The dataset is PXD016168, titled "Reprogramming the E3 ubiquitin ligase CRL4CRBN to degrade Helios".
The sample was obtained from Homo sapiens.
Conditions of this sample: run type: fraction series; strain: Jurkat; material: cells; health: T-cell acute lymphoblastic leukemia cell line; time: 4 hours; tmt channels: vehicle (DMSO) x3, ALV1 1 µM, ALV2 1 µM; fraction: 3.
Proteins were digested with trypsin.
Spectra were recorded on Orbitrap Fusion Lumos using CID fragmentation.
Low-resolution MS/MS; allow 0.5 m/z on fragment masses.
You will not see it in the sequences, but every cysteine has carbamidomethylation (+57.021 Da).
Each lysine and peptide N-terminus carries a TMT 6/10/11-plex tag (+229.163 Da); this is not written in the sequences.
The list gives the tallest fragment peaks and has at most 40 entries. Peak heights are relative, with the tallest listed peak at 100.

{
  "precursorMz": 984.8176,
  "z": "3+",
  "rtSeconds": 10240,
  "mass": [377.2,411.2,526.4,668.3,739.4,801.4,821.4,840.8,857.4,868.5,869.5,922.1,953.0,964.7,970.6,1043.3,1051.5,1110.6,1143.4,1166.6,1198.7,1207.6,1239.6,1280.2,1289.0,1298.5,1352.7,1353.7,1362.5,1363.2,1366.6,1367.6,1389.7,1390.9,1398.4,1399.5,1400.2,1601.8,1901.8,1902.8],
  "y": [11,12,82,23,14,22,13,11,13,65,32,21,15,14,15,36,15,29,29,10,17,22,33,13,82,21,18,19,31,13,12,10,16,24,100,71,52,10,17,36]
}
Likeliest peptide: FYQAELEELSFAEDTEECRK
Conf.: very high
Alternative assignments: none
Elemental formula: C124[13C]8H200N28[15N]2O44S | Error: +1.5 ppm | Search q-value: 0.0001 | Organism: Homo sapiens | Measured neutral mass: 2951.431 Da
Fragment assignments:
| m/z | ion |
|---|---|
| 377.2 | b1 |
| 411.2 | y4 2+ |
| 526.4 | y6 2+ |
| 668.3 | b3 |
| 739.4 | b4 |
| 821.4 | y4 |
| 857.4 | y12 2+ |
| 868.5 | b5 |
| 869.5 | b5 isotope |
| 922.1 | y13 2+ |
| 1043.3 | y15 2+ |
| 1051.5 | y6 |
| 1110.6 | b7 |
| 1143.4 | y17 2+ |
| 1166.6 | y7 |
| 1239.6 | b8 |
| 1289.0 | b19 2+ or y19 2+ |
| 1352.7 | b9 |
| 1353.7 | b9 isotope |
| 1366.6 | y9 |
| 1367.6 | y9 isotope |
| 1901.8 | b14 |